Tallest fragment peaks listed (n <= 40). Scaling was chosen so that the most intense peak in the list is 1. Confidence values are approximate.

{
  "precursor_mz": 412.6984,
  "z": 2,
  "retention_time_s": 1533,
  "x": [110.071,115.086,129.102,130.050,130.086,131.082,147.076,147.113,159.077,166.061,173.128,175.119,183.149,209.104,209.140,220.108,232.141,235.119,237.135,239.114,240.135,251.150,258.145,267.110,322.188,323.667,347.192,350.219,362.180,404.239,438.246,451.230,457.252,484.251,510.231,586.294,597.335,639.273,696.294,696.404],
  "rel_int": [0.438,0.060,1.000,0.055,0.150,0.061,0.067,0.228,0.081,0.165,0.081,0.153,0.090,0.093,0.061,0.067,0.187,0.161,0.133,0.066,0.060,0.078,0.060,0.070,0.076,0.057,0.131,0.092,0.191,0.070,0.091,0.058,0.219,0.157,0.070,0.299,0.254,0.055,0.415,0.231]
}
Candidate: KGEYN(deam)GR (confidence 85%) or none of these (confidence 15%)
Modified residues: deamidation on N5
Molecular formula: C34H53N11O13
Share of listed intensity explained: 14%
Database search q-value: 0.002
Precursor neutral mass: 823.382 Da
Order not fixed by the main ion series: Y4-N5
Fragment matches: y1 at 175.119; y2 at 232.141; y4 at 510.231; y5 at 639.273; y6 at 696.294

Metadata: Proteins were subjected to digestion with trypsin. Mass spectrometer Orbitrap Exploris 480, fragmentation HCD.